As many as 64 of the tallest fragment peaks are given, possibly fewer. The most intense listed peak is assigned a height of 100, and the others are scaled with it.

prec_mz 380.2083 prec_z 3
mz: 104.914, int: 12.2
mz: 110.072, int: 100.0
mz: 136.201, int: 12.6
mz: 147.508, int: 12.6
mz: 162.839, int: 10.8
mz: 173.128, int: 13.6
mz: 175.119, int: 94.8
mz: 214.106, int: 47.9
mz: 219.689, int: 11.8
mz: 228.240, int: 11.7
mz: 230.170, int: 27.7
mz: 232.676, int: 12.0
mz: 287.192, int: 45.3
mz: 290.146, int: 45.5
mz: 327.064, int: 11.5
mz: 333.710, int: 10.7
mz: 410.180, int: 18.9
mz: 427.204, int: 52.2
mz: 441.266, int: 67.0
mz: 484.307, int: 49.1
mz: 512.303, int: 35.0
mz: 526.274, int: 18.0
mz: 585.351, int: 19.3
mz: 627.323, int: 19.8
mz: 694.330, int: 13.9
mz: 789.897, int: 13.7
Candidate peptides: {"(+229.16)-GPGATVHDR": 0.90}
Calculated mass: 1137.6094 Da; Precursor error: -5.5 ppm; Backbone bonds with an ion: 7 of 8; Protein: Large proline-rich protein BAG6 (BAG6, G1SU30)
Peak labels: 110.072 is imm. H, 175.119 is y1+, 441.266 is b3+, 427.204 is y3+, 484.307 is a4+, 214.106 is y3++, 290.146 is y2+, 287.192 is b1+, 512.303 is b4+, 230.170 is cleaved tag, 627.323 is y5+, 410.180 is y3-NH3+, 526.274 is y4+

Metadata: Sample organism: Oryctolagus cuniculus. LV myocardium lysed in SDC/urea, TCEP/MMTS, acetone precipitation, Lys-C/trypsin digestion, TMT 10-plex labelling and pooling, high-pH reversed-phase fractionation, microflow (HALO C18, 1 mm) or nanoflow LC on Q Exactive Plus, positive mode MS2. The sample: strain: New Zealand White; material: left ventricular myocardium; tmt channels: daunorubicin-treated and saline control, 3 animals each. Digestion was done with trypsin. Fragmentation = HCD.